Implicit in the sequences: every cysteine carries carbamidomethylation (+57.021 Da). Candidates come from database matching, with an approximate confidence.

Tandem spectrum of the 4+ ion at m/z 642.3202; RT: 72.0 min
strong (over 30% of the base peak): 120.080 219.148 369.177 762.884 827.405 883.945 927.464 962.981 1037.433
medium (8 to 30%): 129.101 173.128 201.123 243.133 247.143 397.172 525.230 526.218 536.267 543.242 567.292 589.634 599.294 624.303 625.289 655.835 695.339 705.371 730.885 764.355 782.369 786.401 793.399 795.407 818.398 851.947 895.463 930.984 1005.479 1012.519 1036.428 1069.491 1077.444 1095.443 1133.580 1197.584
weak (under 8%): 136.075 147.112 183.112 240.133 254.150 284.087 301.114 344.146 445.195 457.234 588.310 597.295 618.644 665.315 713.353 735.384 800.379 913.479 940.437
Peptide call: QGDIEVASLEDVIKEM(ox)KENSTSK (99%)
Mods: oxidation on M16
Monoisotopic mass: 2565.2480 Da
Precursor mass error: +1.4 ppm
Intensity explained: 76%
Bond coverage: 16 of 22
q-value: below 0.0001
Assigned peaks: 129.10: y1-H2O; 147.11: y1; 173.13: int. SL-CO; 183.11: int. SL-H2O; 201.12: int. SL; 243.13: int. IE; 284.09: b3-NH3; 301.11: b3; 344.15: int. EDV; 397.17: b4-NH3; 445.20: int. SLED; 525.23: b5-H2O; 526.22: b5-NH3; 536.27: y5; 543.24: b5; 567.29: y20(4+); 589.63: y15(3+); 599.29: y10(2+); 618.64: y16(3+); 624.30: b6-H2O; 625.29: b6-NH3; 655.84: y11(2+); 665.32: y6; 695.34: b7-H2O; 705.37: y12(2+); 713.35: b7; 730.89: y13-CH4SO(2+); 762.88: y13(2+); 782.37: b8-H2O; 793.40: y7; 795.41: y14-CH4SO(2+); 800.38: b8; 818.40: y14-H2O(2+); 827.41: y14(2+); 851.95: y15-CH4SO(2+); 883.95: y15(2+); 895.46: b9-H2O; 927.46: y16(2+); 930.98: y17-CH4SO(2+); 940.44: y8; 962.98: y17(2+); 1012.52: y18(2+); 1069.49: y9; 1133.58: y20(2+); 1197.58: y10

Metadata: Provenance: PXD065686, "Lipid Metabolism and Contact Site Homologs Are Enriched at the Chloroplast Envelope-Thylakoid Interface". organism=Lathyrus oleraceus. Experimental condition: material: chloroplast membrane fraction; extract: sucrose gradient membrane fraction, in-gel tryptic digest. The protease here was trypsin. What were the spectra measured on? Orbitrap Eclipse.